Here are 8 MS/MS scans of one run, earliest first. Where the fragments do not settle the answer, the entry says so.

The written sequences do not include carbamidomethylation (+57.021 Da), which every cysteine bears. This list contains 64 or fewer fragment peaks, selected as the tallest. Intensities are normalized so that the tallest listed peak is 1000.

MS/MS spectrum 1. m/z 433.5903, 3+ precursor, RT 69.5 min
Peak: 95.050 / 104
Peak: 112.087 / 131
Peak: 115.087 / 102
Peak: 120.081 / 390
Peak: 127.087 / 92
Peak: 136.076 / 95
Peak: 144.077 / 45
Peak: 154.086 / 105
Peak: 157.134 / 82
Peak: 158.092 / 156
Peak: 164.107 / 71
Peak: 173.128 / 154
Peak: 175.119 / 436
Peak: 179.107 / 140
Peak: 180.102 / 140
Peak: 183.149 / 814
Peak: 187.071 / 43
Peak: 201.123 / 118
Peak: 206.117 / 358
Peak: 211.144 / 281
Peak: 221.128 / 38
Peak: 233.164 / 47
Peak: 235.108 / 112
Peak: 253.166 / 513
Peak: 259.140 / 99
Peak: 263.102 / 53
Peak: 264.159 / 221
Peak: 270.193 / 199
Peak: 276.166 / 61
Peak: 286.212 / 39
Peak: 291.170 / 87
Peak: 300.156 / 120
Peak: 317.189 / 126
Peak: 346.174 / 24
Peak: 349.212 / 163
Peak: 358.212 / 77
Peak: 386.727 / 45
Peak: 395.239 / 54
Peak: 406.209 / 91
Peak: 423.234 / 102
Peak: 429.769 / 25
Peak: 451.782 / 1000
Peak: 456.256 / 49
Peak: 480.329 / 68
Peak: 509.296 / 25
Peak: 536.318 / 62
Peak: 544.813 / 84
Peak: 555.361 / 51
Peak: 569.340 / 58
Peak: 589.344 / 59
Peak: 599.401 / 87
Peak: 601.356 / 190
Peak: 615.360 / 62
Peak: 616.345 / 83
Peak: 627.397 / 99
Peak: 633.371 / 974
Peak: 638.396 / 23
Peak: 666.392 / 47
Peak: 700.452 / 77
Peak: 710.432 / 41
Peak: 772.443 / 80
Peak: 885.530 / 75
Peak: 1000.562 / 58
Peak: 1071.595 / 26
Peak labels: y1 at 175.119; y2 at 276.166; y3 at 423.234; y4 at 536.318; y5 at 633.371; y5(2+) at 317.189; y6(2+) at 395.239; y7(2+) at 451.782; y8(2+) at 509.296; y9(2+) at 544.813; y10(2+) at 601.356; b2 at 211.144; b6 at 666.392; y1-17 at 158.092; y2-17 at 259.140; y3-17 at 406.209; y5-18 at 615.360; y5-17 at 616.345; y6-17 at 772.443; y6-17(2+) at 386.727; y7-17 at 885.530; y8-17 at 1000.562; y9-17 at 1071.595; a2 at 183.149; a6 at 638.396; internal-AD at 187.071; internal-LR at 270.193; internal-LAD at 300.156; internal-PLF at 358.212; internal-ADLR at 456.256; internal-LRPL at 480.329; imm R-17 at 112.087; imm F at 120.081
First choice: PLADLRPLFTR
Probability: 0.99
Chemical formula: C60H99N17O15; Backbone bonds with an ion: 10 of 10; Protein: Nucleoporin NUP2 (NUP2, P32499); Species: Saccharomyces cerevisiae

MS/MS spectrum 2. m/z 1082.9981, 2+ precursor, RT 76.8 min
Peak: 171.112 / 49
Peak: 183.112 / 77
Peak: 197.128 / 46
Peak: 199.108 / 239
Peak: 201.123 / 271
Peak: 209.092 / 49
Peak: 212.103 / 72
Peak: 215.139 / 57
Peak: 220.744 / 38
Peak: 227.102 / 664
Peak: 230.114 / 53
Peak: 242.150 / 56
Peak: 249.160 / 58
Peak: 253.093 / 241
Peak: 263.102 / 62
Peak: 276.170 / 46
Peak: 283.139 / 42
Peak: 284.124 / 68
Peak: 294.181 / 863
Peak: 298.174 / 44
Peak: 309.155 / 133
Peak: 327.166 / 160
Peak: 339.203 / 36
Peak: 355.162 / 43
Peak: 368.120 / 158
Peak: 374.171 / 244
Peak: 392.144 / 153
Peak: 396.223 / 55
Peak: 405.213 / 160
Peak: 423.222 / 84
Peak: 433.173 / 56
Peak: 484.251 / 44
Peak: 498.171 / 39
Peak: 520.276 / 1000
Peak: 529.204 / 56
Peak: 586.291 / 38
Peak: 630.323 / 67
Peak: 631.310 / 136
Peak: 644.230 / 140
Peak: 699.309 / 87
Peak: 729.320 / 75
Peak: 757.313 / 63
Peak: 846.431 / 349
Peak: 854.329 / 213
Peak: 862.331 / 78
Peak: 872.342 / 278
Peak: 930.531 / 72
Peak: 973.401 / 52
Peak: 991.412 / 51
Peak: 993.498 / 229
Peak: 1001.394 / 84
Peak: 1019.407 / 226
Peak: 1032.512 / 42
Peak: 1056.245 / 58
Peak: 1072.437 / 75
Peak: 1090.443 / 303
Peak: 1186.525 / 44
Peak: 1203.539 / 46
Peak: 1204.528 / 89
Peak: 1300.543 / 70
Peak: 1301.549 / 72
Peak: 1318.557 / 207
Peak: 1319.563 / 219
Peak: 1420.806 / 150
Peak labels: y2 at 294.181; y3 at 423.222; y4 at 520.276; y7 at 846.431; b6 at 757.313; b7 at 872.342; b8 at 1019.407; b9 at 1090.443; b10 at 1203.539; b11 at 1318.557; y2-18 at 276.170; y3-18 at 405.213; y5-18 at 630.323; y5-17 at 631.310; b7-18 at 854.329; b8-18 at 1001.394; b9-18 at 1072.437; b11-18 at 1300.543; b12-18(2+) at 699.309; a2 at 201.123; a6 at 729.320; a8 at 991.412; internal-PT-28 at 171.112; internal-PT at 199.108; internal-PE-18 at 209.092; internal-TQ-18 at 212.103; internal-PE at 227.102; internal-TQ at 230.114; internal-DH at 253.093; internal-DF at 263.102; internal-PTQ-18 at 309.155; internal-PTQ at 327.166; internal-QPE at 355.162; internal-DHD at 368.120; internal-PEF at 374.171; internal-FED at 392.144; internal-FEDH at 529.204; b11-18 13C at 1301.549; b11 13C at 1319.563
First choice: EVFEDHDFAIDPTQPEFK at M+1
Probability: 0.99
Chemical formula: C99H138N22O33; Backbone bonds with an ion: 9 of 17; Protein: Pre-rRNA-processing protein ESF1 (ESF1, Q06344); Species: Saccharomyces cerevisiae

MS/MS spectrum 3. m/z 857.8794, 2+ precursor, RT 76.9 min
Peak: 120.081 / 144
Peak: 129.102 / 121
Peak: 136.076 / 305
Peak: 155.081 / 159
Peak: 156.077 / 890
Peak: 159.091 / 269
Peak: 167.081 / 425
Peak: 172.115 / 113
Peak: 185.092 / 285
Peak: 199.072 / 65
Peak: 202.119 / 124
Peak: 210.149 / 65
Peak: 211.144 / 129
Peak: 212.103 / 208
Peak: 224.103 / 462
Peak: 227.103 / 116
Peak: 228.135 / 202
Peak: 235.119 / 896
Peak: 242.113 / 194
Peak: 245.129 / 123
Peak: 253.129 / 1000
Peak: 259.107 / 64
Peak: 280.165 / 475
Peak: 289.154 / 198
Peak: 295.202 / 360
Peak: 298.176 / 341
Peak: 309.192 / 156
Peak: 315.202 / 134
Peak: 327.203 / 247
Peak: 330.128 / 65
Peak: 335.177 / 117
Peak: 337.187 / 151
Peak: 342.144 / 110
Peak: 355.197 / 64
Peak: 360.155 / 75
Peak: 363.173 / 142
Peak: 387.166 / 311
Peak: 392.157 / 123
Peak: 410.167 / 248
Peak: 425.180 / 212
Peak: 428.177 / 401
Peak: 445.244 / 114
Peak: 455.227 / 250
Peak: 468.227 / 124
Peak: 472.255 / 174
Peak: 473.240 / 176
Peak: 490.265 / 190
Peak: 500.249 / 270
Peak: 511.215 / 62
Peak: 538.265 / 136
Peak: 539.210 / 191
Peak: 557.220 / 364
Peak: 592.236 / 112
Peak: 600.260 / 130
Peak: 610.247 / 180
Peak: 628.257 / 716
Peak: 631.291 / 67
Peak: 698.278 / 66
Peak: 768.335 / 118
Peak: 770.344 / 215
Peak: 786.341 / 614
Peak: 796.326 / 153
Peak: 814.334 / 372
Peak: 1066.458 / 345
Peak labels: y1 at 156.077; y2 at 253.129; y6 at 768.335; y10 at 1066.458; y2-18 at 235.119; b4-18 at 387.166; b5-18 at 500.249; b6-18 at 631.291; internal-PGG at 212.103; internal-GPS-18 at 224.103; internal-GPS at 242.113; internal-PSL-18 at 280.165; internal-PSL at 298.176; internal-EEA at 330.128; internal-GPSL at 355.197; internal-PGGSE at 428.177; internal-PGGSEE at 557.220; imm Y at 136.076; imm W at 159.091
First choice: YGPSLMPGGSEEAWPH
Probability: 0.80
Close rivals: something else (0.20)

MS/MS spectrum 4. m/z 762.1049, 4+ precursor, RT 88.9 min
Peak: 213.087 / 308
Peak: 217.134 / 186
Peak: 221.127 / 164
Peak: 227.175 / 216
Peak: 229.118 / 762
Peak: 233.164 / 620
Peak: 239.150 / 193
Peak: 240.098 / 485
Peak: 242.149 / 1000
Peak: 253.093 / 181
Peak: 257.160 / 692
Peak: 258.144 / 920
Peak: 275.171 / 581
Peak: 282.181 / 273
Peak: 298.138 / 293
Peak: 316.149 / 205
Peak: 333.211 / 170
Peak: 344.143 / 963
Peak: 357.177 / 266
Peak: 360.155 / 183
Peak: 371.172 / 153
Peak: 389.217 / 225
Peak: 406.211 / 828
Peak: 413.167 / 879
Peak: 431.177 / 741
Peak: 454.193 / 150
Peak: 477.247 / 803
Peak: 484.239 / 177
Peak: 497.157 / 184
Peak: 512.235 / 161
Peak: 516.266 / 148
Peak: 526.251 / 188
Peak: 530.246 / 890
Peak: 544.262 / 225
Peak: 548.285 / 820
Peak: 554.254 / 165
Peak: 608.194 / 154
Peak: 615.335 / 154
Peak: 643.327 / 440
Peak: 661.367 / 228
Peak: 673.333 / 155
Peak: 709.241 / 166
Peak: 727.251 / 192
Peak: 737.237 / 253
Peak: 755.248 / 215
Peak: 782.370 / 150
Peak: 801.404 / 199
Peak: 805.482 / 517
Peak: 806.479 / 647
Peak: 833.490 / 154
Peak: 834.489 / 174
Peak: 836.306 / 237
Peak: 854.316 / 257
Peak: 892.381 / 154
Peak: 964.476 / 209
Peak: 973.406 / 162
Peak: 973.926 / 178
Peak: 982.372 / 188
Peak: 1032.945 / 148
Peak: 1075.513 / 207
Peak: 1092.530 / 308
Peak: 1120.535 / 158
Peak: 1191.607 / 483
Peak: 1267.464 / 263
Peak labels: y2 at 275.171; y3 at 406.211; y4 at 477.247; y5 at 548.285; y6 at 661.367; y9 at 964.476; y10 at 1092.530; y11 at 1191.607; b5 at 530.246; b6 at 643.327; y2-18 at 257.160; y2-17 at 258.144; y10-17 at 1075.513; b3-18 at 282.181; b5-18 at 512.235; a6 at 615.335; internal-SLD-18 at 298.138; internal-SLD at 316.149; internal-LDD at 344.143; internal-DLQ at 357.177; internal-SLDD at 431.177
First choice: VSLDDLQQSIEEDEDHVQSTDIAAMQK at M+1
Probability: 0.90
Chemical formula: C125H202N34O52S; Backbone bonds with an ion: 10 of 26; Protein: Elongation factor 1-beta (EFB1, P32471); Species: Saccharomyces cerevisiae

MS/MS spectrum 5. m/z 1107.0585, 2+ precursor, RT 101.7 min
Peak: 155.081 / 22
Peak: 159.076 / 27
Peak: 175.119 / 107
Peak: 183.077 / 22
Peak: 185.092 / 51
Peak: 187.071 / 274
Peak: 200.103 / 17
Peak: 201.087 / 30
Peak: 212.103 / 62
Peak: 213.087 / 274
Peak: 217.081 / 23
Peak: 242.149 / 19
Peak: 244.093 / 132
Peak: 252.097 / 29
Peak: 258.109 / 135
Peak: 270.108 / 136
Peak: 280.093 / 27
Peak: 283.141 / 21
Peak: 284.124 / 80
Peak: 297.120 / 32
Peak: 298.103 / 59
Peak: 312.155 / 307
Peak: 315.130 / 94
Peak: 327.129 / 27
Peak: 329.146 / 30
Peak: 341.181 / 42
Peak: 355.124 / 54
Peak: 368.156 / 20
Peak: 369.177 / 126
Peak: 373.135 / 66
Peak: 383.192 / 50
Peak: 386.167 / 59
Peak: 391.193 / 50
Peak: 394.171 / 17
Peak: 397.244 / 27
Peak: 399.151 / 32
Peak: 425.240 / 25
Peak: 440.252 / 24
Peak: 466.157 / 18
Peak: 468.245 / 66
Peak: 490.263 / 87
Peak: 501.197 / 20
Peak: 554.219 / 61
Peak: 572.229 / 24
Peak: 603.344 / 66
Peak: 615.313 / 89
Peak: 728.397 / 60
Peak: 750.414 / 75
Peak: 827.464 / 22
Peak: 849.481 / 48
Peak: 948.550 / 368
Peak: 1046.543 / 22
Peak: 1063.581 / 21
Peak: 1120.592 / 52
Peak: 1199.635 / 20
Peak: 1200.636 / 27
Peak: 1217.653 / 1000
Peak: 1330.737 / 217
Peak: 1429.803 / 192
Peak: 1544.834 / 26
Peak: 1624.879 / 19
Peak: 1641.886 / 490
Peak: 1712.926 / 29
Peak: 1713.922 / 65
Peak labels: y1 at 175.119; y3 at 391.193; y4 at 490.263; y5 at 603.344; y6 at 750.414; y7 at 849.481; y8 at 948.550; y9 at 1063.581; y10 at 1120.592; y11 at 1217.653; y12 at 1330.737; y13 at 1429.803; y14 at 1544.834; y15 at 1641.886; y16 at 1712.926; b2 at 187.071; b3 at 258.109; b4 at 373.135; b5 at 501.197; b6 at 572.229; y9-17 at 1046.543; y11-18 at 1199.635; y11-17 at 1200.636; b4-18 at 355.124; b6-18 at 554.219; a2 at 159.076; internal-PG at 155.081; internal-EA-18 at 183.077; internal-PD-28 at 185.092; internal-QA at 200.103; internal-EA at 201.087; internal-PD at 213.087; internal-SE at 217.081; internal-DQ at 244.093; internal-PGD at 270.108; internal-APD at 284.124; internal-PDV at 312.155; internal-ADQ at 315.130; internal-PGDV at 369.177; internal-APDV at 383.192; internal-ADQA at 386.167; internal-PDVI at 425.240; internal-PGDVV at 468.245; internal-PGDVVF at 615.313
First choice: GEADQAPDVIPGDVVFIVSER
Probability: 0.99
Chemical formula: C97H153N25O34; Backbone bonds with an ion: 18 of 20; Protein: Mitochondrial protein import protein MAS5 (YDJ1, P25491); Species: Saccharomyces cerevisiae

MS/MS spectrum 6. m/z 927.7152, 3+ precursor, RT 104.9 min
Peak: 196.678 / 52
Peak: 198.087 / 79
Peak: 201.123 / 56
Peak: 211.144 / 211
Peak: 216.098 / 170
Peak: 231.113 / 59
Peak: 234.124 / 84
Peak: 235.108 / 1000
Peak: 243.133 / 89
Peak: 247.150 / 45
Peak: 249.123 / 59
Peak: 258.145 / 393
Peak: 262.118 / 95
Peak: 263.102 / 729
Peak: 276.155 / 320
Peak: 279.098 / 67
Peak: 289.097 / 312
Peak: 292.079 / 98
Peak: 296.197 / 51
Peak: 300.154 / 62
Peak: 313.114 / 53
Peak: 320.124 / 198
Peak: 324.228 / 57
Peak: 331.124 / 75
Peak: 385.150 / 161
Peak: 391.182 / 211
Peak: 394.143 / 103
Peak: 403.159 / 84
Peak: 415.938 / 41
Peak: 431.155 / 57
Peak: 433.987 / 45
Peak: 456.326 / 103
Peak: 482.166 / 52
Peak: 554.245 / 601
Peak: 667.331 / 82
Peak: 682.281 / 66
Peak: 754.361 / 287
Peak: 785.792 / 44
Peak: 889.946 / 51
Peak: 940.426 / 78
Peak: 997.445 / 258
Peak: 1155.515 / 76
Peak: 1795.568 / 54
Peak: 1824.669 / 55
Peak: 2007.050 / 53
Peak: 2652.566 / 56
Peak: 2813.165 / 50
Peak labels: y2 at 276.155; y3 at 391.182; y4 at 554.245; y5 at 667.331; y6 at 754.361; y8 at 940.426; y9 at 997.445; y11 at 1155.515; b2 at 263.102; b3 at 394.143; y2-18 at 258.145; a2 at 235.108; internal-TN-18 at 198.087; internal-SI at 201.123; internal-TN at 216.098; internal-FT-18 at 231.113; internal-NF-28 at 234.124; internal-FT at 249.123; internal-NF at 262.118; internal-YD at 279.098; internal-CQ at 289.097; internal-MC at 292.079; internal-FGD at 320.124; internal-GGES at 331.124
First choice: DFMCQFGDFTNFNGTGGESIYDEK at M+2
Probability: 0.85
Close rivals: something else (0.15)
Chemical formula: C121H167N29O43S2; Backbone bonds with an ion: 10 of 23; Protein: Peptidyl-prolyl cis-trans isomerase CPR6 (CPR6, P53691); Species: Saccharomyces cerevisiae

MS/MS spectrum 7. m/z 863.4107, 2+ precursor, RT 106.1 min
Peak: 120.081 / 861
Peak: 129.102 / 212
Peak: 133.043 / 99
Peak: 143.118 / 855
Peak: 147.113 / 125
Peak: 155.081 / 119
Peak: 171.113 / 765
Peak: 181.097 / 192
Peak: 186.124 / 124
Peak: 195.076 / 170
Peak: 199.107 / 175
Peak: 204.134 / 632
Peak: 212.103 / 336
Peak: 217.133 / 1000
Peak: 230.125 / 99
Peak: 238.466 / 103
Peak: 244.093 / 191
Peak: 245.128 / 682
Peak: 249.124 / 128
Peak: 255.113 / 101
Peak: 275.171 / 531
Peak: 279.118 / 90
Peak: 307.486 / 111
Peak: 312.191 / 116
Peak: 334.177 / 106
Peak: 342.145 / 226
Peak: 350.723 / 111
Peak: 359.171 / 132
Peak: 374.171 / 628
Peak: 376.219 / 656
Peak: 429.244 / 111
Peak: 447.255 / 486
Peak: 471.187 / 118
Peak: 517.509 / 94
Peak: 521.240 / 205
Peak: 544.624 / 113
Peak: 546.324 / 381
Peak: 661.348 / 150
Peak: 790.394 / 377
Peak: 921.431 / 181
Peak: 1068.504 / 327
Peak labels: y1 at 147.113; y2 at 204.134; y3 at 275.171; y4 at 376.219; y5 at 447.255; y6 at 546.324; y7 at 661.348; y8 at 790.394; y9 at 921.431; y10 at 1068.504; b2 at 171.113; y1-18 at 129.102; y2-18 at 186.124; y5-18 at 429.244; a2 at 143.118; internal-NP at 212.103; internal-PF-28 at 217.133; internal-PF at 245.128; internal-FM at 279.118; internal-NPF at 359.171; internal-PFE at 374.171; internal-PFEF at 521.240; imm F at 120.081
First choice: AVNPFEFMEDVATAGK
Probability: 0.99
Chemical formula: C77H116N18O25S; Backbone bonds with an ion: 11 of 15; Protein: Ribonucleoside-diphosphate reductase small chain 2 (RNR4, P49723); Species: Saccharomyces cerevisiae

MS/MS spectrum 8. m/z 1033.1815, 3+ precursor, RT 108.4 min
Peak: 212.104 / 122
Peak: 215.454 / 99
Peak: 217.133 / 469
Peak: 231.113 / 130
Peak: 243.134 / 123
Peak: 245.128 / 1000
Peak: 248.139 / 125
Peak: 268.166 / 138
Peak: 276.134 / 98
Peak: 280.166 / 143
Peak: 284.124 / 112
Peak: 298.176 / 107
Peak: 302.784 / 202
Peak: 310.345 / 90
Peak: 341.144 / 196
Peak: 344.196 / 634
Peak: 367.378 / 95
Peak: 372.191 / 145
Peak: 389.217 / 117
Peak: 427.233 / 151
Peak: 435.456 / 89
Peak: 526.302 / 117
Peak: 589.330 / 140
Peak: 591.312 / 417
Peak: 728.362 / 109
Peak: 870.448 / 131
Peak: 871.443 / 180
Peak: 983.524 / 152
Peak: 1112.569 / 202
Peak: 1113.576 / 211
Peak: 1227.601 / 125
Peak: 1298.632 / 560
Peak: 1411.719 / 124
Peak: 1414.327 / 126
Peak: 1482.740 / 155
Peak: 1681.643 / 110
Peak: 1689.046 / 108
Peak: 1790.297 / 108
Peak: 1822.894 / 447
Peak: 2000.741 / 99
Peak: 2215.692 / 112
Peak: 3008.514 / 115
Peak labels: y5 at 589.330; y8 at 870.448; y9 at 983.524; y10 at 1112.569; y11 at 1227.601; y12 at 1298.632; y13 at 1411.719; y14 at 1482.740; y17 at 1822.894; b2 at 276.134; b3 at 389.217; b3-17 at 372.191; b6-17 at 728.362; a2 at 248.139; internal-PGL at 268.166; internal-PNE at 341.144; y10 13C at 1113.576
First choice: QFLENIFDPGLPNEAIADELGSHSLVDR at M+1
Probability: 0.90
Chemical formula: C137H210N36O46; Backbone bonds with an ion: 11 of 27; Protein: Inositol hexakisphosphate and diphosphoinositol-pentakisphosphate kinase (VIP1, Q06685); Species: Saccharomyces cerevisiae

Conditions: The sample was prepared from Saccharomyces cerevisiae. Recorded for this sample: medium: YPD. Digestion of the proteins employed trypsin. Acquisition instrument: Q Exactive HF.